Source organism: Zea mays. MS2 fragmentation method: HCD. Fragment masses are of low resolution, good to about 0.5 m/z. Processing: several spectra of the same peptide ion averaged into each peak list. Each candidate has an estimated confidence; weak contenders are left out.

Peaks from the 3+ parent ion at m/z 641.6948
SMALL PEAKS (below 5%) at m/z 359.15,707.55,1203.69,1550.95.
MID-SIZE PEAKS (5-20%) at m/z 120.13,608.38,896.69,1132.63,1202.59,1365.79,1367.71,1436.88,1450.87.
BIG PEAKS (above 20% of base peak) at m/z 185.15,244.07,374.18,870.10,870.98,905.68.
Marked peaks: 374.18 y3+ | 608.38 y5+ | 707.55 y6+ | 870.10 y16++ | 905.68 y17++ | 185.15 b2+ | 359.15 b4+ | 896.69 y17-H2O++ | 1450.87 a14+ | 244.07 y2-NH3+ or a3+
ID: IASSVYATRPVAVYALNK
Posterior probability: 90%
Runners-up: n/a
Formula: C88H143N23O25
Residues the ladder does not order: V5-A12, Y14-A15, L16-K18